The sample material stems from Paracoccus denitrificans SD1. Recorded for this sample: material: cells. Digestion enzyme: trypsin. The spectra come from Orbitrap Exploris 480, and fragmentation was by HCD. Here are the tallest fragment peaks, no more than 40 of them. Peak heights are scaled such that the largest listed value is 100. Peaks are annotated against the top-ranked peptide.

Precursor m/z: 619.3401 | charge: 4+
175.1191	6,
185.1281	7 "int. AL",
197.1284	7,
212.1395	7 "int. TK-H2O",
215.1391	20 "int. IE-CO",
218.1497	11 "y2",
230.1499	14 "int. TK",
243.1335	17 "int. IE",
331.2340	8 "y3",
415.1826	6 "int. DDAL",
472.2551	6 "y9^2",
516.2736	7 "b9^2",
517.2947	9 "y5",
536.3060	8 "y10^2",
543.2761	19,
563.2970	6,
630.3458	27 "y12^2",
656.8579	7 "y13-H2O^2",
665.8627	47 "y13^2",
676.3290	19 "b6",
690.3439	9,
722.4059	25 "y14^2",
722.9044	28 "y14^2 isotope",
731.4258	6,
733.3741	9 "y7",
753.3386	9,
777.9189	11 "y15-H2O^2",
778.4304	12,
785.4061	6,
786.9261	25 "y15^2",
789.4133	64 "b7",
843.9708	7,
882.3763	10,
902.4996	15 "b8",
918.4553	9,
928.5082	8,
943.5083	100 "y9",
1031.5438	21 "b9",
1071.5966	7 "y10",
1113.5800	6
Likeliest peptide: VFKDDALIELASTKPLSEADLAK [very high]
Chemical formula: C111H184N26O37 | Calculated mass: 2473.3316 Da | Precursor mass error: -0.1 ppm | Intensity explained: 81% | Bond coverage: 12 of 22 | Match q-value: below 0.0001 | Source protein: Ribonuclease D (rnd, A1B391) | Taxon: Paracoccus denitrificans | Observed mass: 2473.331 Da | Residues whose order the peaks leave open: V1-A6, S12-T13, P15-L16, S17-E18, A19-D20, A22-K23